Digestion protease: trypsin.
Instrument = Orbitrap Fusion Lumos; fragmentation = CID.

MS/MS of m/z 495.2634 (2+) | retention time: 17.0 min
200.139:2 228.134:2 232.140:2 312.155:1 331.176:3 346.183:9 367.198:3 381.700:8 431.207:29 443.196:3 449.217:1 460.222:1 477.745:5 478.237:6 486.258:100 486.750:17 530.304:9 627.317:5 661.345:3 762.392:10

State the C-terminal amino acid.
Arginine, written R.

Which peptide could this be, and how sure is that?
{"QVTMK[+56.0262]NGR": "90%"}

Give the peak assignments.
p-18(2+) 486.26
p-17(2+) 486.75
y6 762.39
y3 346.18
y4 530.30
y6(2+) 381.70
b5-17 627.32
y5(2+) 331.18
y5 661.35
b4-17 443.20
y2 232.14
b2 228.13
a2 200.14
b3-17 312.16
b4 460.22

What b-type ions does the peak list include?
b2 and b4.

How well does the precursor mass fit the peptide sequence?
Theory gives m/z 495.2635; the error is then -0.2 ppm.

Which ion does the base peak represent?
The peak at m/z 486.258 is assigned to p-18(2+), which represents the whole peptide after loss of water.